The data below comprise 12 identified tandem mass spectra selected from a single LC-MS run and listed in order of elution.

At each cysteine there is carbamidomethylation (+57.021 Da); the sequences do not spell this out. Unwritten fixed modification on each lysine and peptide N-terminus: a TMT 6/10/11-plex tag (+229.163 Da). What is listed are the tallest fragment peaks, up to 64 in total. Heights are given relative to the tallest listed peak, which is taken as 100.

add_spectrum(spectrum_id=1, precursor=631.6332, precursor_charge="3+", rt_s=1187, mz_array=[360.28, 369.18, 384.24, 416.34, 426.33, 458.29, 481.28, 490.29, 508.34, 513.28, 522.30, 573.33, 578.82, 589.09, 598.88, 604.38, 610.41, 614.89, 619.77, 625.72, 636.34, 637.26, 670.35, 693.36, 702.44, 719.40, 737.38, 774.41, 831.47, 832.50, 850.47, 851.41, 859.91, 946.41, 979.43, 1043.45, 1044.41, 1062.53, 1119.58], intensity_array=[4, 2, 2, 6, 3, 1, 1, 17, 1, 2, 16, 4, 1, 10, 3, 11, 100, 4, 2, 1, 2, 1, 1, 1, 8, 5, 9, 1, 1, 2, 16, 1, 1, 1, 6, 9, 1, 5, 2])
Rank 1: DYQTLPDGHM[Oxidation]PAM[Oxidation]R, confident
Mods: oxidation on M10 and oxidation on M13; Formula: C77[13C]4H126N21[15N]O26S2; Intensity explained: 37%; Cleavages seen: 6 of 13; From protein: Actin-binding LIM protein 1 (ABLIM1, O14639); Residues: 687-700; Organism: Homo sapiens
Fragment ions:
ion	m/z
y7++	416.34
y4+	490.29
y9++	522.30
b10++	702.44
b4-H2O+	719.40
b4+	737.38
b5-H2O+	832.50
b5+	850.47
b5+ isotope	851.41
y8+	946.41
y9+	1043.45
y9+ isotope	1044.41
b7+	1062.53
b8+	1119.58

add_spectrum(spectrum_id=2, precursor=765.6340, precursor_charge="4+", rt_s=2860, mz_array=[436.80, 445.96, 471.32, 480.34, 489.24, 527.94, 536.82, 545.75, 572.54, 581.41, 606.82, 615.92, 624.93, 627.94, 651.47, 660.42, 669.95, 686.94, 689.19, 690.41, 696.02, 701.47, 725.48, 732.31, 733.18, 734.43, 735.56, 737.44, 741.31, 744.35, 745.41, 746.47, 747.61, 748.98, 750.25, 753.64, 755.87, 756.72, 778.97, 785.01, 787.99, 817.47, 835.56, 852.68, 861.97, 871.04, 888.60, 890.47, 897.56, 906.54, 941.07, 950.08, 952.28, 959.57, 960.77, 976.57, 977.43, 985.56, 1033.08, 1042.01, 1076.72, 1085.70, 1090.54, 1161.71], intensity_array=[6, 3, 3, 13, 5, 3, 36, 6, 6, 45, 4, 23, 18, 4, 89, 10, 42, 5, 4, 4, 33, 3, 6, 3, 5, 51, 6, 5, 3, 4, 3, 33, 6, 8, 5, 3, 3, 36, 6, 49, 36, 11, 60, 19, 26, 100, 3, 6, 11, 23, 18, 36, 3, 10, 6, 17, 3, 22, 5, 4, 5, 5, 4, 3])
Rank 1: TQSGSSLSLASAATTEPESVHSGGTPSQR, fairly confident
Mods: only the fixed ones; Formula: C122[13C]4H208N37[15N]O50; Intensity explained: 61%; Cleavages seen: 11 of 28; From protein: Calmodulin-regulated spectrin-associated protein 1 (CAMSAP1, Q5T5Y3); Residues: 1396-1424; Organism: Homo sapiens
Fragment ions:
ion	m/z
y17+++ or b10++	581.41
b11++	624.93
b12++	660.42
y13++	669.95
b5+	690.41
y14++	734.43
b14++	746.47
y15++	785.01
b15-H2O++	787.99
y16++	835.56
b16-H2O++	852.68
y17++	871.04
b7+	890.47
y18-H2O++	897.56
y18++	906.54
y19-H2O++	941.07
y19++	950.08
b8-H2O+	959.57
y20-H2O++	976.57
y20++	985.56
y21++	1042.01
y22++	1085.70
b9+	1090.54
b10+	1161.71

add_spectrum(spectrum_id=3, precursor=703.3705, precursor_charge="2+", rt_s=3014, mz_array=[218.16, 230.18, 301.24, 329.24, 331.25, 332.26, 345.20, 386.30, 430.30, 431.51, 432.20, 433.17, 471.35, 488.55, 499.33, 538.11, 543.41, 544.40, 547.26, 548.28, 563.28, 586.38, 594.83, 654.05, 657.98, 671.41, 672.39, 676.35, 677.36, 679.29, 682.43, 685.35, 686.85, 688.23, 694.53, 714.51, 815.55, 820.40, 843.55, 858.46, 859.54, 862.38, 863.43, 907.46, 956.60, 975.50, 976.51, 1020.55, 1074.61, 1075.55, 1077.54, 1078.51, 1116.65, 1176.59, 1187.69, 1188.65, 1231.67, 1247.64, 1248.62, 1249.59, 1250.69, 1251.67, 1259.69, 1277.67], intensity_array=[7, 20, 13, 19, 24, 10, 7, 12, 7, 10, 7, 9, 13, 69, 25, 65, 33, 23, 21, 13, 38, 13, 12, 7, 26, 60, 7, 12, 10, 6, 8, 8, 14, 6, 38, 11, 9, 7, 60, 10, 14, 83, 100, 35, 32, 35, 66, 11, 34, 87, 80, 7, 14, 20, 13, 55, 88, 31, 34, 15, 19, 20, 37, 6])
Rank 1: VGLSQELCDR, confident
Mods: only the fixed ones; Formula: C55[13C]4H101N16[15N]O20S; Intensity explained: 32%; Cleavages seen: 9 of 9; From protein: DNA repair protein RAD51 homolog 2 (RAD51B, O15315); Residues: 9-18; Organism: Homo sapiens
Fragment ions:
ion	m/z
a1+	301.24
b1+	329.24
b2+	386.30
y3-H2O+	432.20
y3-NH3+	433.17
a3+	471.35
b3+	499.33
y4+	563.28
b4+	586.38
precursor-H2O++	694.53
b5+	714.51
a6+	815.55
y6+	820.40
b6+	843.55
y7+	907.46
b7+	956.60
y8+	1020.55
y9+	1077.54
y9+ isotope	1078.51
b8+	1116.65
b9+	1231.67

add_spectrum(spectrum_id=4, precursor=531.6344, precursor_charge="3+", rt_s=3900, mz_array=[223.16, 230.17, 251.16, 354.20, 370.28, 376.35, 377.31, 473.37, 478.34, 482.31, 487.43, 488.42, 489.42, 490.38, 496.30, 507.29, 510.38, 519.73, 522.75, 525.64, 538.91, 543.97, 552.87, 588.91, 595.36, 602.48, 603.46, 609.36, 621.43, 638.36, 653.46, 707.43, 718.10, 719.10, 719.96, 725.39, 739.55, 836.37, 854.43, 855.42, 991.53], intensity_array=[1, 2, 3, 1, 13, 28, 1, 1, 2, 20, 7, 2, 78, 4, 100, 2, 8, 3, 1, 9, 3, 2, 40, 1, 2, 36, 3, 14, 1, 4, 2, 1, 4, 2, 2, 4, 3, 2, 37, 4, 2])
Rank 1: NYMSEHLLK, confident
Mods: only the fixed ones; Formula: C66[13C]8H119N15[15N]2O19S; Intensity explained: 85%; Cleavages seen: 7 of 8; From protein: Serine/threonine-protein kinase PLK1 (PLK1, P53350); Residues: 484-492; Organism: Homo sapiens
Fragment ions:
ion	m/z
y4++	370.28
y1+	376.35
y1+ isotope	377.31
y6++	478.34
b6-H2O++	487.43
y2+	489.42
b6++	496.30
b2+	507.29
precursor-H2O+++	525.64
b7++	552.87
y3+	602.48
y3+ isotope	603.46
b8++	609.36
b3+	638.36
b4+	725.39
y4+	739.55
b5-H2O+	836.37
b5+	854.43
b5+ isotope	855.42
b6+	991.53

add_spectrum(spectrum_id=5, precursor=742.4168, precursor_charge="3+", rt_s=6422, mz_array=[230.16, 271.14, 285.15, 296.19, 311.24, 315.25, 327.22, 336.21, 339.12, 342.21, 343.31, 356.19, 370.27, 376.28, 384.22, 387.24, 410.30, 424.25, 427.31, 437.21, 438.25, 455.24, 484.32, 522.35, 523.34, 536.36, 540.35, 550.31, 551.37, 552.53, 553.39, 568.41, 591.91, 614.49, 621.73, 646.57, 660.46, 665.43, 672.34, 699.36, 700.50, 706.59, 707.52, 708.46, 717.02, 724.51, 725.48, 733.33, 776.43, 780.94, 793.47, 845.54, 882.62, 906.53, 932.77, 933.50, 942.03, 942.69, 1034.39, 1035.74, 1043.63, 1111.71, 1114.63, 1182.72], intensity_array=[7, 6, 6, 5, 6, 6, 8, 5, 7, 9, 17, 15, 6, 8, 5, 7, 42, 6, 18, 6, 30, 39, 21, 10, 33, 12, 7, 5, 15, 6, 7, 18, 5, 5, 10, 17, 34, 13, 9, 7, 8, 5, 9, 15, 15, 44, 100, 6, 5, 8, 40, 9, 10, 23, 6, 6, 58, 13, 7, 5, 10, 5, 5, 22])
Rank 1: IPISLETQAHIQECK, confident
Mods: only the fixed ones; Formula: C92[13C]8H167N23[15N]2O29S; Intensity explained: 37%; Cleavages seen: 11 of 14; From protein: Mucolipin-1 (MCOLN1, Q9GZU1); Residues: 271-285; Organism: Homo sapiens
Fragment ions:
ion	m/z
a1+	315.25
b1+	343.31
y1+	376.28
y6++	522.35
y2+	536.36
b3+	553.39
b9++	591.91
y8++	621.73
b10++	660.46
y3+	665.43
y9++	672.34
b11++	717.02
y4-NH3+	776.43
b12++	780.94
y4+	793.47
b13++	845.54
b6+	882.62
y5+	906.53
y14++	942.03
y6+	1043.63
b8+	1111.71
y7+	1114.63
b9+	1182.72

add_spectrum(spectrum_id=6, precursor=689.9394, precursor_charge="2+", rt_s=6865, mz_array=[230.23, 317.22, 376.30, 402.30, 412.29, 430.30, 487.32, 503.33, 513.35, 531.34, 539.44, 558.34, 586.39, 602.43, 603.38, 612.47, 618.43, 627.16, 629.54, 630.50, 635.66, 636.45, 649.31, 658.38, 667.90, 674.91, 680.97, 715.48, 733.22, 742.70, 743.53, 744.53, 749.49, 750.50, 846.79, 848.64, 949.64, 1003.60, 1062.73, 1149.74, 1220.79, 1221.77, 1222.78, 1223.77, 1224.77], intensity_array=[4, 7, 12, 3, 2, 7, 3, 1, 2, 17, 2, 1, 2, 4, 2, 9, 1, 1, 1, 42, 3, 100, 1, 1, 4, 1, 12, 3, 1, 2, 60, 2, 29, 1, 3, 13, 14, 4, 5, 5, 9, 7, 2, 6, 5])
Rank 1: SLTVIPYK, confident
Mods: only the fixed ones; Formula: C60[13C]8H113N11[15N]2O16; Intensity explained: 84%; Cleavages seen: 7 of 7; From protein: Nucleolar protein 11 (NOL11, Q9H8H0); Residues: 325-332; Organism: Homo sapiens
Fragment ions:
ion	m/z
b1+	317.22
y1+	376.30
a2+	402.30
b2-H2O+	412.29
b2+	430.30
a3+	503.33
b3-H2O+	513.35
b3+	531.34
y2+	539.44
a4+	602.43
b4-H2O+	612.47
y3-H2O+	618.43
b4+	630.50
y3+	636.45
precursor-H2O++	680.97
a5+	715.48
b5+	743.53
b5+ isotope	744.53
y4+	749.49
y4+ isotope	750.50
y5+	848.64
y6+	949.64
b7+	1003.60
y7+	1062.73

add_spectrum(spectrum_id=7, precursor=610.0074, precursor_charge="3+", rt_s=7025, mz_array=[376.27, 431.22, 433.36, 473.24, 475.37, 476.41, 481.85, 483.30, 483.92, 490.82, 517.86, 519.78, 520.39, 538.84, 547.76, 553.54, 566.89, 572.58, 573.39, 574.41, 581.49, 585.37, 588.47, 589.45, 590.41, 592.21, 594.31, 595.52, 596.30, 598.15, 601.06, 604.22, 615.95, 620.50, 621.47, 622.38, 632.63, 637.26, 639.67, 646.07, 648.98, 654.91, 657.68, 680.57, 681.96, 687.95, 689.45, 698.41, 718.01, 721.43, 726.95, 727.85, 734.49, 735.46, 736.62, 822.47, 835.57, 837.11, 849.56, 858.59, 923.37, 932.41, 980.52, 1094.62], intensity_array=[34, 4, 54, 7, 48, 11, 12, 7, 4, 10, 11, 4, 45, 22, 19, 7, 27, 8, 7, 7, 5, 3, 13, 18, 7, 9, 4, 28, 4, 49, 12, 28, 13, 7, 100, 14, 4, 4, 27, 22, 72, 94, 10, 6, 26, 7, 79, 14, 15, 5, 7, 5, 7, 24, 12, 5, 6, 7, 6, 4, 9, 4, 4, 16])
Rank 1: NMLFSGTNITSGK, confident
Mods: only the fixed ones; Formula: C74[13C]8H136N18[15N]2O24S; Intensity explained: 58%; Cleavages seen: 9 of 12; From protein: Sarcoplasmic/endoplasmic reticulum calcium ATPase 3 (ATP2A3, Q93084); Residues: 206-218; Organism: Homo sapiens
Fragment ions:
ion	m/z
y1+	376.27
y2+	433.36
y7++ or b2+	475.37
b7-H2O++	481.85
b7++	490.82
y3+	520.39
b8++ or y9++	547.76
b3+	588.47
b9-H2O++	595.52
y4+	621.47
y4+ isotope	622.38
b10-H2O++	646.07
b10++	654.91
b11-H2O++	689.45
b11++	698.41
b12-H2O++	718.01
b12++	726.95
y5+	734.49
b4+	735.46
b4+ isotope	736.62
b5+	822.47
b7+	980.52
b8+	1094.62

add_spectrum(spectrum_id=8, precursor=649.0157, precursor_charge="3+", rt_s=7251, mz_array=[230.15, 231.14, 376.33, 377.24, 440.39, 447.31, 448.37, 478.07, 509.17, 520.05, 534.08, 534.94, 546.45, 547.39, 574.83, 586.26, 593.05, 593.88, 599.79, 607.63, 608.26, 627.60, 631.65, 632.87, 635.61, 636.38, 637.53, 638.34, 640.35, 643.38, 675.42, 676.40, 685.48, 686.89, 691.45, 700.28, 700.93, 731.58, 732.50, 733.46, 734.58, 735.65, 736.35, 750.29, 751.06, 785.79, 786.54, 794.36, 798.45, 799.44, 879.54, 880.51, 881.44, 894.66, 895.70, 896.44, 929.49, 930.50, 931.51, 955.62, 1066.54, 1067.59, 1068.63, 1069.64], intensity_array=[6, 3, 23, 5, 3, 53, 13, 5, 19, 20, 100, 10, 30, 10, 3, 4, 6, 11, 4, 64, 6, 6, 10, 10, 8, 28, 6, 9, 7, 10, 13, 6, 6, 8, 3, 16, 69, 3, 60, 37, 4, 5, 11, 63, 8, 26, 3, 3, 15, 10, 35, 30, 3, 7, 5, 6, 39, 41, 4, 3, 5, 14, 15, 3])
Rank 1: EYIYMHFGEVAK, confident
Mods: only the fixed ones; Formula: C86[13C]8H139N17[15N]2O23S; Intensity explained: 59%; Cleavages seen: 8 of 11; From protein: Kelch-like ECH-associated protein 1 (KEAP1, Q14145); Residues: 205-216; Organism: Homo sapiens
Fragment ions:
ion	m/z
y1+	376.33
y1+ isotope	377.24
y6++	440.39
y2+	447.31
y2+ isotope	448.37
y7++	509.17
b6++	534.08
y3+	546.45
y3+ isotope	547.39
b7++	607.63
precursor-H2O+++	643.38
y4+	675.42
y4+ isotope	676.40
b9-H2O++	691.45
b9++	700.28
y5+	732.50
y5+ isotope	733.46
b10++	750.29
b4+	798.45
b4+ isotope	799.44
y6+	879.54
b5+	929.49
b6+	1066.54

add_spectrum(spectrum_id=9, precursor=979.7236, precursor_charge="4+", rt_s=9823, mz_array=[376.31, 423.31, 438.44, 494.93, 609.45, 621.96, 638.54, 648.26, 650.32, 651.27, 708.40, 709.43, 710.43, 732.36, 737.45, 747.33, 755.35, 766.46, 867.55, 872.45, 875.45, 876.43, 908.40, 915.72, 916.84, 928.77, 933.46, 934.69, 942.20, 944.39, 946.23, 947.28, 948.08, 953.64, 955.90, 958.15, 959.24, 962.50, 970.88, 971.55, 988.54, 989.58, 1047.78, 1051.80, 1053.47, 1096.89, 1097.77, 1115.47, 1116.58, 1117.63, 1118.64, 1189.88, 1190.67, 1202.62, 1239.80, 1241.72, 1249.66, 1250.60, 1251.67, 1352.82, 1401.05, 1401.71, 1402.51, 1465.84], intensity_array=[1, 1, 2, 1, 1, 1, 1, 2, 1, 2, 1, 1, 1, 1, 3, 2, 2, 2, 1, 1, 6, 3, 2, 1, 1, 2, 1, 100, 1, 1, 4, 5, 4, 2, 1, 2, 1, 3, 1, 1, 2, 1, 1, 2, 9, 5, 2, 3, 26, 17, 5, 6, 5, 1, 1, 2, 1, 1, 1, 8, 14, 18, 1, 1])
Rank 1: CEEVQLQPPEVWSPDPCQPHSHDFLTDAIVR, fairly confident
Mods: only the fixed ones; Formula: C169[13C]4H260N45[15N]O54S2; Intensity explained: 62%; Cleavages seen: 8 of 30; From protein: E3 ubiquitin-protein ligase TRIM41 (TRIM41, Q8WV44); Residues: 389-419; Organism: Homo sapiens
Fragment ions:
ion	m/z
b3+	648.26
b4+	747.33
b5+	875.45
b5+ isotope	876.43
y8+	934.69
y16++	947.28
y18++	1053.47
b7+	1116.58
b7+ isotope	1117.63
y20++	1189.88
y24++	1401.05

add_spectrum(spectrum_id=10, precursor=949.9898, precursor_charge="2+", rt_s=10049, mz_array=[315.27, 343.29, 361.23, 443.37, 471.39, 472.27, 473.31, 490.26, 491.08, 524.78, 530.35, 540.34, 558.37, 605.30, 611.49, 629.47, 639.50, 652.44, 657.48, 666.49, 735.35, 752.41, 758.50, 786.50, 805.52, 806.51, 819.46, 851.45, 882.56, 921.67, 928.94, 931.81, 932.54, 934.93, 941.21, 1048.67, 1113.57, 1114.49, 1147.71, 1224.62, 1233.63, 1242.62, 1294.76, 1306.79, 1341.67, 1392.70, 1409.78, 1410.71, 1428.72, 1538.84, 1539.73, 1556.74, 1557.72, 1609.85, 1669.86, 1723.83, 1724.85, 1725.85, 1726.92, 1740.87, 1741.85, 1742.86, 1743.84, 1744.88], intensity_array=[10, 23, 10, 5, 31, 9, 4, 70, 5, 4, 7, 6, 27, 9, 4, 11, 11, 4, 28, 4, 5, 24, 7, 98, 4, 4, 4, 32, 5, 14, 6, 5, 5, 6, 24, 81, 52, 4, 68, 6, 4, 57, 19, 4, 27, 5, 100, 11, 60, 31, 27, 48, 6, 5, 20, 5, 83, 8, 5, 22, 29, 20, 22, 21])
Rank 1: LQSVEYVVFDEADR, confident
Mods: only the fixed ones; Formula: C82[13C]4H132N19[15N]O28; Intensity explained: 81%; Cleavages seen: 12 of 13; From protein: ATP-dependent RNA helicase DDX54 (DDX54, Q8TDD1); Residues: 238-251; Organism: Homo sapiens
Fragment ions:
ion	m/z
a1+	315.27
b1+	343.29
y3+	361.23
a2+	443.37
b2+	471.39
y4+	490.26
y4+ isotope	491.08
a3+	530.35
b3-H2O+	540.34
b3+	558.37
y5+	605.30
a4+	629.47
b4-H2O+	639.50
b4+	657.48
y6-NH3+	735.35
y6+	752.41
a5+	758.50
b5+	786.50
y7+	851.45
a6+	921.67
precursor-H2O++	941.21
b7+	1048.67
y9+	1113.57
y9+ isotope	1114.49
b8+	1147.71
y10-H2O+	1224.62
y10+	1242.62
b9+	1294.76
y11+	1341.67
b10-NH3+	1392.70
b10+	1409.78
y12+	1428.72
b11+	1538.84
y13+	1556.74
y13+ isotope	1557.72
b12+	1609.85
b13+	1724.85
b13+ isotope	1725.85

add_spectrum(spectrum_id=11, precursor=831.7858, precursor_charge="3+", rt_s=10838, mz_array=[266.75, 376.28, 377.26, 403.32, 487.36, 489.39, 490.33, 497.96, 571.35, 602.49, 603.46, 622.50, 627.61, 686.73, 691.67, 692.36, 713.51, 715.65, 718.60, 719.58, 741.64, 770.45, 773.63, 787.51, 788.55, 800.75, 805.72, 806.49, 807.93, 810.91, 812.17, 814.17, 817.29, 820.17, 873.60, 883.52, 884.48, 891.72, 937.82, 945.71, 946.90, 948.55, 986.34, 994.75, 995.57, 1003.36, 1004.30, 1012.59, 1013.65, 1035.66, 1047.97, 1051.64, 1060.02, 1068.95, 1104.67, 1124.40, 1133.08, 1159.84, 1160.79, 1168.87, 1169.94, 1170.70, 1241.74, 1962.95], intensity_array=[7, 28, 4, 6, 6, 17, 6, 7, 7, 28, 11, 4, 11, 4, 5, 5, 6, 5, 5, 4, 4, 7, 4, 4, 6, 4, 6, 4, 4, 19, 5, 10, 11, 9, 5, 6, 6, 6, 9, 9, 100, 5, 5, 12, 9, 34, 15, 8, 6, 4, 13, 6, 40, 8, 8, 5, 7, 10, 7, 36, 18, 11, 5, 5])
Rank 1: LNNPGSTVFTEDCNILLK, confident
Mods: only the fixed ones; Formula: C104[13C]8H183N25[15N]2O34S; Intensity explained: 46%; Cleavages seen: 8 of 17; From protein: DNA (cytosine-5)-methyltransferase 1 (DNMT1, P26358); Residues: 1179-1196; Organism: Homo sapiens
Fragment ions:
ion	m/z
y1+	376.28
y1+ isotope	377.26
y2+	489.39
y2+ isotope	490.33
b3+	571.35
y3+	602.49
y3+ isotope	603.46
y4+	715.65
y10++	741.64
b15++	946.90
b16++	1003.36
b8+	1012.59
b8+ isotope	1013.65
b17++	1060.02
y7+	1104.67
b9+	1159.84
b9+ isotope	1160.79

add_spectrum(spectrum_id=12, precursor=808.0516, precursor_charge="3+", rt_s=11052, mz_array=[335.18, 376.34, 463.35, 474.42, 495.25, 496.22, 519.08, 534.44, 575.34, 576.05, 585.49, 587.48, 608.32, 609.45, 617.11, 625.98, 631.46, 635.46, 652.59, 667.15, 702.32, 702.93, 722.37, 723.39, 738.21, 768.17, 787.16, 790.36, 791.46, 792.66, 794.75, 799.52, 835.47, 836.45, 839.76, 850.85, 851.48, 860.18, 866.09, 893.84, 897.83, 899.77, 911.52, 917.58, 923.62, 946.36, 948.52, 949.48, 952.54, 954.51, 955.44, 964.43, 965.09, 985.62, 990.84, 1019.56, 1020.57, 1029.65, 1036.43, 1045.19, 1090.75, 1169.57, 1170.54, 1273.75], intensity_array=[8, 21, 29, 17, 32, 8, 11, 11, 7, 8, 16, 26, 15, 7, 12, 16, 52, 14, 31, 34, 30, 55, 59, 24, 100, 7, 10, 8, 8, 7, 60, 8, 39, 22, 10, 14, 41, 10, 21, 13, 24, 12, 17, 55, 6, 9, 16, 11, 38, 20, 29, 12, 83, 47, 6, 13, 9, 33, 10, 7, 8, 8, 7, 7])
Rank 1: YESDMVTGGYAALINLCCR, fairly confident
Mods: only the fixed ones; Formula: C100[13C]4H165N26[15N]O33S3; Intensity explained: 40%; Cleavages seen: 10 of 18; From protein: Leucine-rich PPR motif-containing protein, mitochondrial (LRPPRC, P42704); Residues: 705-723; Organism: Homo sapiens
Fragment ions:
ion	m/z
y2+	335.18
y3+	495.25
y3+ isotope	496.22
b9++	585.49
y4+	608.32
b10++	667.15
b11++	702.32
y5+	722.37
y5+ isotope	723.39
b12++	738.21
b13++	794.75
y6+	835.47
y6+ isotope	836.45
b14++	850.85
y7+	948.52
y7+ isotope	949.48
b6+	954.51
b16++	964.43
y8+	1019.56
y8+ isotope	1020.57
y9+	1090.75
b9+	1169.57
b9+ isotope	1170.54

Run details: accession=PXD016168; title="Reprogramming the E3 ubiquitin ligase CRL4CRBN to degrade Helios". This sample is of Homo sapiens origin. Experimental condition: run type: fraction series; strain: Jurkat; material: cells; health: T-cell acute lymphoblastic leukemia cell line; time: 4 hours; tmt channels: vehicle (DMSO) x3, ALV1 1 µM, ALV2 1 µM; fraction: 9. Proteins were proteolysed with trypsin. Spectra from Orbitrap Fusion Lumos, fragmentation method CID. Fragment m/z values are accurate only to about 0.5.